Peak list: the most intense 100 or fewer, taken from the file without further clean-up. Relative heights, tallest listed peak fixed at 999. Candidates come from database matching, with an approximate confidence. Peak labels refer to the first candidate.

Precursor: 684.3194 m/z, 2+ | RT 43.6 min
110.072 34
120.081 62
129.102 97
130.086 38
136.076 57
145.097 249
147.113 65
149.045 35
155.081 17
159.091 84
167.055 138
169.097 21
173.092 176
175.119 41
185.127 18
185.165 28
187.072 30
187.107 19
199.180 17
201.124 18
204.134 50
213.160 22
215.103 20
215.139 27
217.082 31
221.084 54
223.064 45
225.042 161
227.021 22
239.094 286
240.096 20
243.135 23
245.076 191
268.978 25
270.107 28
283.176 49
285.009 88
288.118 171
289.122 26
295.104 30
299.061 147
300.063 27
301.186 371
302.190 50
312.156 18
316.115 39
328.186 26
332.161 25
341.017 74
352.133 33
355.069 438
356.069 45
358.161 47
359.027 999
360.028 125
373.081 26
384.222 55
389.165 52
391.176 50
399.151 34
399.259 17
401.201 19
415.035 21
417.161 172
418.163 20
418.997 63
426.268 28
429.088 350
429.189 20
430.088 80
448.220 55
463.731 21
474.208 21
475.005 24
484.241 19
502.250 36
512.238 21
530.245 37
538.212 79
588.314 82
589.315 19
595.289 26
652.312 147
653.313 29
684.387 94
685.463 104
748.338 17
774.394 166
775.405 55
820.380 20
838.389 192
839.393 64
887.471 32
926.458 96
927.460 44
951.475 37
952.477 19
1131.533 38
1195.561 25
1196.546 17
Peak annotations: 120.081 -> Imm-F | 129.102 -> y1-H2O | 130.086 -> y1-NH3 | 145.097 -> a2 | 147.113 -> y1 | 155.081 -> b2-H2O | 159.091 -> Imm-W | 173.092 -> b2 | 187.107 -> y2-NH3 | 204.134 -> y2 | 270.107 -> b3-H2O | 283.176 -> y3-H2O | 288.118 -> b3 | 289.122 -> b3 isotope | 301.186 -> y3 | 302.190 -> y3 isotope | 316.115 -> int ADE | 352.133 -> int GFM(ox) | 358.161 -> int DEI | 384.222 -> y4-CH4SO | 389.165 -> a4 | 391.176 -> int WGF | 399.151 -> b4-H2O | 417.161 -> b4 | 418.163 -> b4 isotope | 448.220 -> y4 | 502.250 -> a5 | 512.238 -> b5-H2O | 530.245 -> b5 | 538.212 -> int WGFM(ox) | 588.314 -> y6-CH4SO | 589.315 -> y6-CH4SO isotope | 595.289 -> y5 | 652.312 -> y6 | 653.313 -> y6 isotope | 774.394 -> y7-CH4SO | 838.389 -> y7 | 839.393 -> y7 isotope | 887.471 -> y8-CH4SO | 951.475 -> y8 | 952.477 -> y8 isotope
Sequence: TADEIWGFM(ox)PGK
Estimated confidence: 0.99
PTMs: oxidation on M9
Mass error: +1.1 ppm
Share of listed intensity explained: 40%
Observed mass: 1366.624 Da
Specificity: one end was not made by the enzyme
Order not shown by the fragments: T1-A2

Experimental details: The digest was prepared with trypsin. Which instrument and fragmentation? Q Exactive and HCD.